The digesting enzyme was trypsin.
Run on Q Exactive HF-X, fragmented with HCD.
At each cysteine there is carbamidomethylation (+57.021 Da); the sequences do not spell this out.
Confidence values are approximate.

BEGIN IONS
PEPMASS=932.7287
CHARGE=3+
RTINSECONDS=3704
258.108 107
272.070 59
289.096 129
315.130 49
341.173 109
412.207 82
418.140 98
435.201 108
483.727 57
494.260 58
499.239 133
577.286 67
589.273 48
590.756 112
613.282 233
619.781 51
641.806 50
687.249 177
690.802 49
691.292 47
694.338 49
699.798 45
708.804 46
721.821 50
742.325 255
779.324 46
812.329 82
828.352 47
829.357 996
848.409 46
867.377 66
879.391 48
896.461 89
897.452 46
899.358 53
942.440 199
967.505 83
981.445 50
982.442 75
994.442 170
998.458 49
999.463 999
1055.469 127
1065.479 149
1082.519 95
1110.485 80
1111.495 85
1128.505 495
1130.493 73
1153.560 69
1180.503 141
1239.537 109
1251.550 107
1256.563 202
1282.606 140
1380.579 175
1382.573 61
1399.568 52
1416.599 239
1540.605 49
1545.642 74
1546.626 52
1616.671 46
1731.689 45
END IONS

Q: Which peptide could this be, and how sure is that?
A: VEHS(ph)PGPPLADAECQEGLSENSACR(+6)
Chance of being right: 99%

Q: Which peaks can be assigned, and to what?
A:
ion	m/z
y9	999.463
y7	829.357
y10	1128.505
y6	742.325
y12	1416.599
y5	613.282
y11	1256.563
y8	942.440
b6	687.249
b13	1380.579
b9	994.442
b10	1065.479
b11	1180.503
b13-H3PO4	1282.606
y4	499.239
internal CQ	289.096
y19++	1055.469
b11++	590.756
y2	341.173
y11-NH3	1239.537
b4-H3PO4	435.201
b12	1251.550
internal QE	258.108
internal ECQ	418.140
b11-H3PO4	1082.519
b9-H3PO4	896.461
y10-H2O M+1	1111.495
b10-H3PO4	967.505
y3	412.207
y7-NH3	812.329
y10-H2O	1110.485
y9-NH3	982.442
y13	1545.642
b12-H3PO4	1153.560
b12-H3PO4++	577.286
internal PPLAD	494.260
b16++	899.358
y12-NH3	1399.568
y11-H2O++	619.781
b14-H3PO4++	721.821
b13-H3PO4++	641.806
y9-H2O	981.445
internal QEG	315.130
b13++	690.802
b14	1540.605
b6-H3PO4	589.273
y12++	708.804
y14	1616.671
y12-H2O++	699.798
y15	1731.689

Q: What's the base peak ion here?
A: The ion y9 gives the peak at m/z 999.463; it corresponds to the last 9 residues (GLSENSACR), charge 1+.

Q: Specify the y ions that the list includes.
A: y2, y3, y4, y5, y6, y7, y8, y9, y10, y11, y12, y13, y14, y15 and y19.

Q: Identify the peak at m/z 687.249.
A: The peak at m/z 687.249 is the ion b6, which here means the first 6 residues (VEHSPG), charge 1+.

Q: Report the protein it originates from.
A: GON-4-like protein (GON4L, Q3T8J9), residues 1265 to 1289.